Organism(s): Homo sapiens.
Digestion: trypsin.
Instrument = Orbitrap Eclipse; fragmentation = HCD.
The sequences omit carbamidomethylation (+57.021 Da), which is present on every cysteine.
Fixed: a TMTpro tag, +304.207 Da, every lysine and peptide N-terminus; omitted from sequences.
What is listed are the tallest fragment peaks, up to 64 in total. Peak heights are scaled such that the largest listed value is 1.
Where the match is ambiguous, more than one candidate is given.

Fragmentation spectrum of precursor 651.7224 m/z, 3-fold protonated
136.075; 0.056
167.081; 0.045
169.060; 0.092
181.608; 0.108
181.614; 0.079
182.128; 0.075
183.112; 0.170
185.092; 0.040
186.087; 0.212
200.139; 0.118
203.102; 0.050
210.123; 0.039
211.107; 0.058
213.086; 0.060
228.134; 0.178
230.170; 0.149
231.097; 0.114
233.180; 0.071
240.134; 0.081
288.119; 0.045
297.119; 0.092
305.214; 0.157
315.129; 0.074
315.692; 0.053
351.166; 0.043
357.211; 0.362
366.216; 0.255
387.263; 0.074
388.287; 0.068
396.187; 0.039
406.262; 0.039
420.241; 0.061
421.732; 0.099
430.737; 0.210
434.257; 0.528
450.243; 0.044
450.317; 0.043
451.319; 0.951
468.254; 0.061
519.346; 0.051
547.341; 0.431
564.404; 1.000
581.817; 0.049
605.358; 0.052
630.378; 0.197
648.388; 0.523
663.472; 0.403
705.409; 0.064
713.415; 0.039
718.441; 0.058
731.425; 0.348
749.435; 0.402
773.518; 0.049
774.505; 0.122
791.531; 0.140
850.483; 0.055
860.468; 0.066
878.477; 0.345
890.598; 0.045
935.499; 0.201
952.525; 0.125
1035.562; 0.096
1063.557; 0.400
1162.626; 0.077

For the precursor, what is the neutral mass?
Neutral mass: 1952.145 Da; formula: (m/z − 1.00728) × 3.

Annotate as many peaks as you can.
* 451.319 = y1
* 564.404 = y2
* 663.472 = y3
* 791.531 = y4
* 890.598 = y5
* 434.257 = b1
* 547.341 = b2
* 648.388 = b3
* 749.435 = b4
* 878.477 = b5
* 935.499 = b6
* 1063.557 = b7
* 1162.626 = b8
* 773.518 = y4-H2O
* 774.505 = y4-NH3
* 630.378 = b3-H2O
* 731.425 = b4-H2O
* 860.468 = b5-H2O
* 406.262 = a1
* 519.346 = a2
* 850.483 = a5
* 1035.562 = a7
* 185.092 = int(TT-H2O)
* 186.087 = int(GQ)
* 200.139 = int(QV-CO)
* 203.102 = int(TT)
* 213.086 = int(TE-H2O)
* 228.134 = int(QV)
* 231.097 = int(TE)
* 288.119 = int(TEG)
* 297.119 = int(EGQ-H2O)
* 315.129 = int(EGQ)
* 305.214 = intact tag

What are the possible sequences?
1. EITTEGQVQVLK, 99%

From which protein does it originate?
Importin-11 (IPO11, Q9UI26), residues 739 to 750.

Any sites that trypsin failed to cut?
Zero.

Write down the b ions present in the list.
b1, b2, b3, b4, b5, b6, b7 and b8.

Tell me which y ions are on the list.
y1, y2, y3, y4 and y5.